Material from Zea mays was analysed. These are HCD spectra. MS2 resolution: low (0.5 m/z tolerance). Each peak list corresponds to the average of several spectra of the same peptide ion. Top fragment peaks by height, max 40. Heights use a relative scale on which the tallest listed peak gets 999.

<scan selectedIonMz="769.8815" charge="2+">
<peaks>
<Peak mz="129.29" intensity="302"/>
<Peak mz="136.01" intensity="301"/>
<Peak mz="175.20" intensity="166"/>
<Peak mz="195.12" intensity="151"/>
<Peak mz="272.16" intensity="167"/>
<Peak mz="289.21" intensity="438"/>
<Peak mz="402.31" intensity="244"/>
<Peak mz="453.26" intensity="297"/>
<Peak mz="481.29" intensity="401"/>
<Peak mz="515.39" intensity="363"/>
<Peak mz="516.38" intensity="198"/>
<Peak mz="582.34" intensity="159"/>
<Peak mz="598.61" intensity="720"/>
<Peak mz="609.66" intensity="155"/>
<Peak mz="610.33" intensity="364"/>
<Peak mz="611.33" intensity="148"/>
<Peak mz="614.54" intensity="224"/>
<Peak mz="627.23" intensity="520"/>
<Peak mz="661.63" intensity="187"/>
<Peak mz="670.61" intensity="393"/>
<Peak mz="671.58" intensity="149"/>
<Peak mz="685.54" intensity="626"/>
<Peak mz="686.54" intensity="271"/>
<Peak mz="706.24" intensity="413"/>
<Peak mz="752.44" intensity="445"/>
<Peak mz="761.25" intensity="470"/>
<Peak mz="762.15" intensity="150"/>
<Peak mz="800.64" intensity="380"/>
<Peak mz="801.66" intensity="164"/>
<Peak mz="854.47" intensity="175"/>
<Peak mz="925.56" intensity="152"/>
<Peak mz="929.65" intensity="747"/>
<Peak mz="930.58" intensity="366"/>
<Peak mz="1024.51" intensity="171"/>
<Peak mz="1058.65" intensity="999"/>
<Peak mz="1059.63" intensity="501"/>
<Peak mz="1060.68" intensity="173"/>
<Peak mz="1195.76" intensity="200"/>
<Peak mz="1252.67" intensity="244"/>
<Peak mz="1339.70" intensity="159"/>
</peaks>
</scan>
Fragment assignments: 175.20 is y1 +R, 289.21 is y3 +GG, 402.31 is y4 +L, 515.39 is y5 +L, 614.54 is y6 +V, 685.54 is y7 +A, 800.64 is y8 +D, 929.65 is y9 +E, 1058.65 is y10 +E, 1195.76 is y11 +H, 598.61 is y11^2, 1252.67 is y12 +G, 627.23 is y12^2, 1339.70 is y13 +S, 670.61 is y13^2, 706.24 is y14^2 +A, 129.29 is b2 +GA, 481.29 is b6, 610.33 is b7 +E, 854.47 is b9 +ED, 925.56 is b10 +A, 1024.51 is b11 +V, 272.16 is y3-NH3, 661.63 is y13-H2O^2, 453.26 is a6, 582.34 is a7, 761.25 is p-H2O^2, 611.33 is b7 M+1, 686.54 is y7 M+1, 801.66 is y8 M+1, 930.58 is y9 M+1, 1059.63 is y10 M+1
Peptide: GAASGHEEDAVLLGGR
ID confidence: 0.99
Other contenders: nothing close
PTMs: none
Theoretical neutral mass: 1537.7485 Da
Bonds covered: 13 of 15
Residues whose order the peaks leave open: G1-A2